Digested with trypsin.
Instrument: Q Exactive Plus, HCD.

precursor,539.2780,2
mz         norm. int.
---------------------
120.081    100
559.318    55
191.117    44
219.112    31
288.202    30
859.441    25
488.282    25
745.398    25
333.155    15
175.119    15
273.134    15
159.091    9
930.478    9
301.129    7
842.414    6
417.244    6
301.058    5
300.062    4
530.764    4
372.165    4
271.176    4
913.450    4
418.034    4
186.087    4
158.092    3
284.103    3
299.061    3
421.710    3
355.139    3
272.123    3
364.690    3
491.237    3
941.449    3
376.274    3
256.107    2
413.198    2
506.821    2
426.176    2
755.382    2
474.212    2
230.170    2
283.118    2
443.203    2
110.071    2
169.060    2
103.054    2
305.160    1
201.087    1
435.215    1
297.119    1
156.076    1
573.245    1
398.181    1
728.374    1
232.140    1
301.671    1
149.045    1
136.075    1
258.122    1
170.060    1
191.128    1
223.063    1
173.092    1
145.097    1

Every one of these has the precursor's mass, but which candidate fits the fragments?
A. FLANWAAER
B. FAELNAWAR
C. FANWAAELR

FANWAAELR, listed as C.

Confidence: 0.99
Labelled peaks: 120.081: Imm-F, 559.318: y(5)+, 191.117: a(2)+, 219.112: b(2)+, 288.202: y(2)+, 859.441: y(7)+, 488.282: y(4)+, 745.398: y(6)+, 333.155: b(3)+, 175.119: y(1)+, 273.134: internal-NW-CO, 159.091: Imm-W, 930.478: y(8)+, 301.129: internal-NW, 842.414: y(7)-NH3+, 417.244: y(3)+, 530.764: parent-NH3++, 372.165: internal-ANW, 271.176: y(2)-NH3+, 913.450: y(8)-NH3+, 186.087: internal-AN, 158.092: y(1)-NH3+, 421.710: y(7)-NH3++, 272.123: internal-AAE, 364.690: y(6)-NH3++, 443.203: internal-ANWA, 305.160: a(3)+, 201.087: internal-AE, 573.245: b(5)-NH3+, 728.374: y(6)-NH3+, 258.122: internal-WA, 173.092: internal-AE-CO